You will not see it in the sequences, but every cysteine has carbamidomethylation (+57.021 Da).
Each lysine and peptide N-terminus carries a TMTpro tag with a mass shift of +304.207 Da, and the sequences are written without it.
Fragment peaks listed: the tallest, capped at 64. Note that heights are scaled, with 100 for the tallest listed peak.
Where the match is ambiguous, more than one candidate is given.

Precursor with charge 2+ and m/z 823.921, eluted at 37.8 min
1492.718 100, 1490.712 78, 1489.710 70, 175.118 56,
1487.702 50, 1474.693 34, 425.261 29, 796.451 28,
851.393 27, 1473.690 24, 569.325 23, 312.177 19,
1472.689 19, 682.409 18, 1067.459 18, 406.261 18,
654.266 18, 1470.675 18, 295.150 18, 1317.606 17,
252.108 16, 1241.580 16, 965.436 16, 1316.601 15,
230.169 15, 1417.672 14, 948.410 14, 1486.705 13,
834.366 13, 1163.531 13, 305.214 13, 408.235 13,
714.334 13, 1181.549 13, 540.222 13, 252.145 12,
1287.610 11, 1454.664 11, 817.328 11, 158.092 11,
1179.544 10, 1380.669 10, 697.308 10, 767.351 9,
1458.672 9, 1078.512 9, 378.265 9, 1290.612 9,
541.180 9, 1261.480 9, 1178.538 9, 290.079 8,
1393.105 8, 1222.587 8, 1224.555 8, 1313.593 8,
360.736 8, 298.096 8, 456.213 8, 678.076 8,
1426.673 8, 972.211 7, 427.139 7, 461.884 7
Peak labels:
175.118 y1 +R
312.177 y2 +H
425.261 y3 +L
714.334 y5 +CE
851.393 y6 +H
965.436 y7 +N
1078.512 y8 +L
1241.580 y9 +Y
406.261 b1 +T
569.325 b2 +Y
682.409 b3 +L
796.451 b4 +N
1222.587 b7 +HCE
158.092 y1-NH3
295.150 y2-NH3
408.235 y3-NH3
697.308 y5-NH3
834.366 y6-NH3
948.410 y7-NH3
1224.555 y9-NH3
378.265 a1
427.139 internal-HCE
540.222 internal-HCEL
541.180 internal-NHCE
305.214 whole tag
Top hit: TYLNHCELHR [0.99]
Mods: only the fixed ones
Intensity explained: 36%
Backbone bonds with an ion: 8 of 9
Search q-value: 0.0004
Protein match: Follistatin-related protein 1 (FSTL1, Q12841)
Location: 72-81
Neutral mass: 1645.827 Da
Residues whose order the peaks leave open: C6-E7

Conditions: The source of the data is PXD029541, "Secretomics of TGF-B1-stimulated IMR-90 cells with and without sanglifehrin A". This sample is of Homo sapiens origin. Sample conditions: strain: IMR-90; material: lung fibroblast culture supernatant (secretome); method: TMT multiplexed, Orbitrap Fusion Lumos; extract: tryptic peptides. The protease here was trypsin.